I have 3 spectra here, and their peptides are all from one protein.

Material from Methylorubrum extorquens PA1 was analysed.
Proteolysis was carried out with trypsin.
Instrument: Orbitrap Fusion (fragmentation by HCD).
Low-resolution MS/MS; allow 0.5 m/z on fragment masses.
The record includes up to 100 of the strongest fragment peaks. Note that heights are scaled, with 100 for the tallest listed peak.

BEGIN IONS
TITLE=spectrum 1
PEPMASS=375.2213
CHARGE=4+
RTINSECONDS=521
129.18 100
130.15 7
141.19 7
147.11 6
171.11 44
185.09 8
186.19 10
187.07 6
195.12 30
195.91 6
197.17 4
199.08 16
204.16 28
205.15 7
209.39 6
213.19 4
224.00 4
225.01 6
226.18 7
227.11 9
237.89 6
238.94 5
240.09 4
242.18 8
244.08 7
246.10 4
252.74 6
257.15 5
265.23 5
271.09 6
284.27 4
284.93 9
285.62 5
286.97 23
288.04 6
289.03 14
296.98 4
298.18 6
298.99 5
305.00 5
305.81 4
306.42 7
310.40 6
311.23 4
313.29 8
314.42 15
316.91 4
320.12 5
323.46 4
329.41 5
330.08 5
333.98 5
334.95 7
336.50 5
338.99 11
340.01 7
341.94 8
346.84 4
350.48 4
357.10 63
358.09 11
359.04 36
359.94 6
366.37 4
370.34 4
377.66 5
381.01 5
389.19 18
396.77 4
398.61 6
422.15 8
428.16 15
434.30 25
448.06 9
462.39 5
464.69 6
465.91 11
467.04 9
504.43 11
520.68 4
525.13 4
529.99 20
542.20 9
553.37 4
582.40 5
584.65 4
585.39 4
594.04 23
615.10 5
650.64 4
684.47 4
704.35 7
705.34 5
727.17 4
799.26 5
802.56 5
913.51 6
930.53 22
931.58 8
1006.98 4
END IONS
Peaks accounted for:
- y1 +K, 147.11
- y2 +G, 204.16
- y4 +GK, 389.19
- y4^2, 195.12
- y5 +D, 504.43
- y7 +AE, 704.35
- y9 +PE, 930.53
- y9^2, 465.91
- y10^2 +K, 529.99
- y11^2 +K, 594.04
- y12^3 +L, 434.30
- b2 +VV, 199.08
- b5^2 +LKK, 284.93
- y1-H2O, 129.18
- y2-H2O, 186.19
- a2, 171.11
- a3, 284.27
- y9 13C, 931.58
Interpretation: VVLKKPEAEDGKGK
Conf.: very high

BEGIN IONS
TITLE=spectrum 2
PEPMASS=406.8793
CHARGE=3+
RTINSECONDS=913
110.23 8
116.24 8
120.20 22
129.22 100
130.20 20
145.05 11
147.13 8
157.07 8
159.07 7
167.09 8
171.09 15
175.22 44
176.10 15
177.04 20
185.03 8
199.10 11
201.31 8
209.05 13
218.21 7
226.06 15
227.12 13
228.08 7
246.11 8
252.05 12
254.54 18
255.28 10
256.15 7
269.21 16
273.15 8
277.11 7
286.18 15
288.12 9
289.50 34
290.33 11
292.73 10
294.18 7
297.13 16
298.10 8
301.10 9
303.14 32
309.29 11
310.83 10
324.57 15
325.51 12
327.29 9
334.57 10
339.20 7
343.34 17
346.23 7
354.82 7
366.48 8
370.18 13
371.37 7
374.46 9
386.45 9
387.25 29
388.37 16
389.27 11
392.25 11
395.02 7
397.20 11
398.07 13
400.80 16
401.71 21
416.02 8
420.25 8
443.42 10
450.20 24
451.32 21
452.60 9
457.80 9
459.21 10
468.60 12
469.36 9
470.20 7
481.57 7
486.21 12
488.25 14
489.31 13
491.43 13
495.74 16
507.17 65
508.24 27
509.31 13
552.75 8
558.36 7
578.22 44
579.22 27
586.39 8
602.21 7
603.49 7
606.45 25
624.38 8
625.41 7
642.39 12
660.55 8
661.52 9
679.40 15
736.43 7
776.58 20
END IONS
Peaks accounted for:
- y1 +R, 175.22
- y2 +Q, 303.14
- y3 +F, 450.20
- y4 +G, 507.17
- y5 +A, 578.22
- y5^2, 289.50
- y6 +T, 679.40
- y9^2 +AKP, 488.25
- y1-H2O, 157.07
- b3-H2O, 297.13
- imm(F), 120.20
- y4 13C, 508.24
Interpretation: QDAKPTAGFQR
Conf.: very high

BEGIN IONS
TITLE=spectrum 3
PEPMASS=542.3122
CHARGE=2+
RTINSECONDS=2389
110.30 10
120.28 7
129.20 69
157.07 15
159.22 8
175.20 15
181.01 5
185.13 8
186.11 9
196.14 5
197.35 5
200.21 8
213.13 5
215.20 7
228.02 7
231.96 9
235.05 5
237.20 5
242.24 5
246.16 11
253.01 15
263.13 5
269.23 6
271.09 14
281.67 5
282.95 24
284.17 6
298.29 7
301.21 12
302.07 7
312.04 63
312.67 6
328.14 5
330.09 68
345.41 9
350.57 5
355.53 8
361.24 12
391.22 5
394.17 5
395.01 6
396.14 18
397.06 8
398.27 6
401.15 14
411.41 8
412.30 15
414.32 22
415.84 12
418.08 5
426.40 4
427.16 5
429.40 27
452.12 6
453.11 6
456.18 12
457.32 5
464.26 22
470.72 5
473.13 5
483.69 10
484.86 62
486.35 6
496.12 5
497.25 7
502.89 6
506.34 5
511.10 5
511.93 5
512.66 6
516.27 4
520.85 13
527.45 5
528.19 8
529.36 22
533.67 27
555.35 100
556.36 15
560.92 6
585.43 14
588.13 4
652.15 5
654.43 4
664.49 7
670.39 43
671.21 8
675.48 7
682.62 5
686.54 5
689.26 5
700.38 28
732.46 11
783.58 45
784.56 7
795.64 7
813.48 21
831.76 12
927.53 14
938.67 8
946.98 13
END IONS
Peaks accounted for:
- y1 +R, 175.20
- y3 +IG, 345.41
- y5 +PL, 555.35
- y6 +D, 670.39
- y7 +I, 783.58
- y9^2 +GK, 484.86
- b3 +DGK, 301.21
- b4 +I, 414.32
- b5 +D, 529.36
- y2-NH3, 215.20
- parent-H2O^2, 533.67
- y5 13C, 556.36
- y6 13C, 671.21
- y7 13C, 784.56
Interpretation: DGKIDPLIGR
Conf.: very high

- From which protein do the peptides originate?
  ATP-dependent Clp protease ATP-binding subunit ClpA (clpA, A0A1S1P5W2).

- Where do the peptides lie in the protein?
  QDAKPTAGFQR (77-87), DGKIDPLIGR (196-205), VVLKKPEAEDGKGK (747-760).

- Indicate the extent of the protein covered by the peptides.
  4% of the sequence (35 out of 827 residues).